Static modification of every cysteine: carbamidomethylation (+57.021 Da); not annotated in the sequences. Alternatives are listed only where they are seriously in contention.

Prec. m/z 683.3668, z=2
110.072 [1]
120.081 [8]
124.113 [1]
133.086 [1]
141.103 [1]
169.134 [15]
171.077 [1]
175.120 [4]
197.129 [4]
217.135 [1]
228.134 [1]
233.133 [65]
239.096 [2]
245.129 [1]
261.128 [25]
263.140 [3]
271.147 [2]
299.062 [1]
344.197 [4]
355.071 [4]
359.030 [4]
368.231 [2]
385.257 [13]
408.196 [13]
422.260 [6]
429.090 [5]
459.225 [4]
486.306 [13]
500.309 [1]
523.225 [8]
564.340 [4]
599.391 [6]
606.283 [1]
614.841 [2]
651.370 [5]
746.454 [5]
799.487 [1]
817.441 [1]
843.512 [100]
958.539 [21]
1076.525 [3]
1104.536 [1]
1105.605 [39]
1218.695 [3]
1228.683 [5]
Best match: M[+15.9949]IFDPFLTPLR (99%)
Modifications: oxidation on M1; Formula: C65H100N14O16S; Precursor error: +2.1 ppm; Share of listed intensity explained: 84%; Bonds covered: 9 of 10; Species: Homo sapiens
Fragment matches:
mz,ion
120.081,immonium F
175.120,y1
197.129,b2-CH4SO
217.135,PF-CO internal
233.133,a2
245.129,PF internal
261.128,b2
344.197,b3-CH4SO
368.231,y3-NH3
385.257,y3
408.196,b3
422.260,y7++
459.225,b4-CH4SO
486.306,y4
523.225,b4
599.391,y5
651.370,precursor-CH4SO++
746.454,y6
843.512,y7
958.539,y8
1105.605,y9
1218.695,y10

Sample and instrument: Origin (species): Homo sapiens. Fragmentation: HCD.